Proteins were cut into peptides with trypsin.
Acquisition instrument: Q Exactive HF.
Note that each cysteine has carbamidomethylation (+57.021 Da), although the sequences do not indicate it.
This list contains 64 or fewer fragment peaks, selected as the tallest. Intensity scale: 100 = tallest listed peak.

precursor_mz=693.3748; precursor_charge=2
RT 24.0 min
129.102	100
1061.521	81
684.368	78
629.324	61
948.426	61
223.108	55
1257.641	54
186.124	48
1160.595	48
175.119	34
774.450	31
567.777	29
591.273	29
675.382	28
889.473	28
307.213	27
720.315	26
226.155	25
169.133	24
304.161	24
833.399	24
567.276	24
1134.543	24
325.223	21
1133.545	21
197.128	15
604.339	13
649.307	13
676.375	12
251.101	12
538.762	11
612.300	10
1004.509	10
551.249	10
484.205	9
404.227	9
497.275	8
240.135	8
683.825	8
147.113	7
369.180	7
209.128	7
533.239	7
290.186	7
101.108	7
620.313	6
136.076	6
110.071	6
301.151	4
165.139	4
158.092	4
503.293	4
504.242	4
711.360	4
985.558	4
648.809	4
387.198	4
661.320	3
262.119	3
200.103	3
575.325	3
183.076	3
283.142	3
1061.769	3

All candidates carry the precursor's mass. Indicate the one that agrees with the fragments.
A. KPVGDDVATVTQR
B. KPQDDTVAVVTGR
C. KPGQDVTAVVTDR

A, peptide KPVGDDVATVTQR.

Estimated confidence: 0.99
Identified fragments:
  101.11 a1
  158.09 y1-NH3
  169.13 int PV-CO
  175.12 y1
  197.13 int PV
  209.13 b2-NH3
  226.16 b2
  307.21 b3-H2O
  325.22 b3
  369.18 int PVGD
  387.20 y3-NH3
  404.23 y3
  484.21 int PVGDD
  497.28 b5
  503.29 y4
  604.34 y5
  612.30 b6
  620.31 y12-H2O 2+
  629.32 y12 2+
  675.38 y6
  684.37 p-H2O 2+
  711.36 b7
  774.45 y7
  889.47 y8
  1004.51 y9
  1061.52 y10
  1160.60 y11
  1257.64 y12
Another precursor seems to contribute: SYGKDLESAEER/2 at m/z 692.32, with b2 251.10, y2 304.16, y4 504.24, b5 551.25, y5 591.27, y6 720.32, y7 833.40, y8 948.43, y10 1133.55